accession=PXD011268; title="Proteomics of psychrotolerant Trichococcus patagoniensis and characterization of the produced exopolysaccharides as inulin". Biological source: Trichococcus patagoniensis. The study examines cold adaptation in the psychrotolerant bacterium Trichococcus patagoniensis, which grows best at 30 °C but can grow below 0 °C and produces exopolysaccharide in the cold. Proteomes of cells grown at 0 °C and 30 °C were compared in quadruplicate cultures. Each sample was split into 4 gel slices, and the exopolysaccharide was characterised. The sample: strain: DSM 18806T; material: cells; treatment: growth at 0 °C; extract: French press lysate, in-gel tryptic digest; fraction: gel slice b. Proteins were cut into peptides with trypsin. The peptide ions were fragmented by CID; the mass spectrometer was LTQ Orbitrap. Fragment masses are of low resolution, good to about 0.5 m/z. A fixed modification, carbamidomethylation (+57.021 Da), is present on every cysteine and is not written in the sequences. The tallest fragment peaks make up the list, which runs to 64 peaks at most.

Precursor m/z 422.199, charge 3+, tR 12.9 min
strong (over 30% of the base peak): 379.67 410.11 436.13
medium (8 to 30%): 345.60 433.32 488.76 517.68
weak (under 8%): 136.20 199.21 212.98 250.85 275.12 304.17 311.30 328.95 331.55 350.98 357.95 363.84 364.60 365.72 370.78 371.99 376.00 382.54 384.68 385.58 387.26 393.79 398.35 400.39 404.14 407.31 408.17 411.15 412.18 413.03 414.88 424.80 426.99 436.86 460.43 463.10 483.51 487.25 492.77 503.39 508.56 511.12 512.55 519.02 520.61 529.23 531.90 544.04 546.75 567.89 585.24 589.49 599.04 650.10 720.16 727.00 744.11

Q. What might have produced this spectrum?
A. ETYLHTSEER, 99%

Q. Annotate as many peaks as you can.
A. imm Y 136.20, y2 304.17, y5++ 311.30, y8+++ 345.60, y6++ or y9+++ 379.67, y3 433.32, y7++ 436.13, y8++ 517.68